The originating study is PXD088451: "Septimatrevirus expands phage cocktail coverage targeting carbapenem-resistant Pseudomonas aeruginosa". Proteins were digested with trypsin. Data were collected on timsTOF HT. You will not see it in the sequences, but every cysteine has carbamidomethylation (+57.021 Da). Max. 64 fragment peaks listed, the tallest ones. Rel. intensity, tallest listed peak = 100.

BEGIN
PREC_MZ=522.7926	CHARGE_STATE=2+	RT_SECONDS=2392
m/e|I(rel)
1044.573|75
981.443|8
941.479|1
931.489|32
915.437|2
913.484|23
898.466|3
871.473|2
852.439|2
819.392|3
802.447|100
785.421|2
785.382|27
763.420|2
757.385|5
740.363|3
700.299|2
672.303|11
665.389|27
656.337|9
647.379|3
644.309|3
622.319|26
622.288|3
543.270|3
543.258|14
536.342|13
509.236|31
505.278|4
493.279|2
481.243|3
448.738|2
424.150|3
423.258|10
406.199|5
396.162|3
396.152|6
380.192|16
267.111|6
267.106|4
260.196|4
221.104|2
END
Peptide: IEHEIYIK (prob. 0.99)
Modified residues: none; Theoretical neutral mass: 1043.5651 Da; Precursor error: +5.3 ppm; Bonds covered: 7 of 7
Fragment matches:
- y2 +IK, 260.20
- y3 +Y, 423.26
- y4 +I, 536.34
- y5 +E, 665.39
- y6 +H, 802.45
- y7 +E, 931.49
- b3 +IEH, 380.19
- b4 +E, 509.24
- b5 +I, 622.32
- b6 +Y, 785.38
- b7 +I, 898.47
- y5-H2O, 647.38
- y6-NH3, 785.42
- y7-H2O, 913.48
- a4, 481.24
- a6, 757.39
- precursor, 1044.57
- EH internal, 267.11
- EHE internal, 396.15
- EIY internal, 406.20
- HEIY internal, 543.26